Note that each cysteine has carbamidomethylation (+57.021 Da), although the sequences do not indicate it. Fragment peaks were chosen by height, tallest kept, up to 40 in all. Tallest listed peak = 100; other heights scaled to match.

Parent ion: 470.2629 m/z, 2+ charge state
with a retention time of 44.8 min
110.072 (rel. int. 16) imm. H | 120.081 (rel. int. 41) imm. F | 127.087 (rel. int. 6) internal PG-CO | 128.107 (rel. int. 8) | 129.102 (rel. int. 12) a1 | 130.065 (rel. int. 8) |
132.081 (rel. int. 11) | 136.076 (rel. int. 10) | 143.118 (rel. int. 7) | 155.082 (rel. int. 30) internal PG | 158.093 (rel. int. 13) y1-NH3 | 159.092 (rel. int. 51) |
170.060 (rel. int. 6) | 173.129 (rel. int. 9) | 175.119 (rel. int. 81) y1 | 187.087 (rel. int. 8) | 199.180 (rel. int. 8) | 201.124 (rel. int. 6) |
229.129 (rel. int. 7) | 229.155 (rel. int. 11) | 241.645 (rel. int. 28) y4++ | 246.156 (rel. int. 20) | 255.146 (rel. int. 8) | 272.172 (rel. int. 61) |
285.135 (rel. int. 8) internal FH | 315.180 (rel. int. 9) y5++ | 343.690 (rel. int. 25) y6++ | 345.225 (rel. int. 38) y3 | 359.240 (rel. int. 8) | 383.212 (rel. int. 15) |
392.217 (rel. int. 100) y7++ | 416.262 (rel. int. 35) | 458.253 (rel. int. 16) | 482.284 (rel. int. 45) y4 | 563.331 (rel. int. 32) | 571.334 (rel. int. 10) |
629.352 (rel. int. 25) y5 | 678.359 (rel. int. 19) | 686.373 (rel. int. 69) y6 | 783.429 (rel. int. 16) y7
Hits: {"[Carbamyl]-LPGFHGLR": "99%"}
Mods: carbamylation on the N-terminus; Chemical formula: C43H66N14O10; Share of listed intensity explained: 60%; Protein match: Platelet-derived growth factor receptor beta (PDGFRB, P09619); Location: 992-999; Species: Homo sapiens; Residues the ladder does not order: G6-L7

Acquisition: The sample originates from Homo sapiens. Protease: trypsin. The fragments were produced by HCD.